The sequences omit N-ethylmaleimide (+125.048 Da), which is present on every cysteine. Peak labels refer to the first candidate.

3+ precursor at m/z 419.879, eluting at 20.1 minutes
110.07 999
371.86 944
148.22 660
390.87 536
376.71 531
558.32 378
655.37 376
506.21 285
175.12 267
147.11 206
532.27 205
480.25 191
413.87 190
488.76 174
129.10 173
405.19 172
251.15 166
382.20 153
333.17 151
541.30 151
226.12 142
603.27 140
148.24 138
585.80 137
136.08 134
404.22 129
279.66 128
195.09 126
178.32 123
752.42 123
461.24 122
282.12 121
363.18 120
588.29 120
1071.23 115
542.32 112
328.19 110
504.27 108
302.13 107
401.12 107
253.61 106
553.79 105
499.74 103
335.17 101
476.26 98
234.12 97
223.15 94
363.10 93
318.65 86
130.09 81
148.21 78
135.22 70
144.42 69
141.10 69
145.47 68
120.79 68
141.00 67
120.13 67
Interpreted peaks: {"175.12": "y(1)", "558.32": "y(4)", "279.66": "y(4)++", "655.37": "y(5)", "328.19": "y(5)++", "752.42": "y(6)", "376.71": "y(6)++", "488.76": "y(8)++", "371.86": "y(9)+++", "585.80": "y(10)++", "390.87": "y(10)+++", "282.12": "b(3)", "506.21": "b(5)", "253.61": "b(5)++", "302.13": "b(6)++", "480.25": "y(8)-NH3++", "413.87": "p-H2O+++", "195.09": "int(GH)", "110.07": "immonium H"}
Candidate: SGHH[Oxidation]APPHFVR, probability 75%
Precursor neutral mass: 1256.615 Da

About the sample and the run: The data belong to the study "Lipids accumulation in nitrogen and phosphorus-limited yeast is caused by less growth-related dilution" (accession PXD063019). The study covers Yarrowia lipolytica and Rhodotorula toruloides. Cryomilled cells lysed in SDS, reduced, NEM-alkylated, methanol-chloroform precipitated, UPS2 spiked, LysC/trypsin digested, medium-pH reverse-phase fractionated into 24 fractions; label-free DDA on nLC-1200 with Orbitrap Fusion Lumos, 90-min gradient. Sample conditions: strain: IFO0880; material: cells; method: label-free data-dependent acquisition, Orbitrap Fusion Lumos. The protease here was trypsin. The experiment used HCD for fragmentation.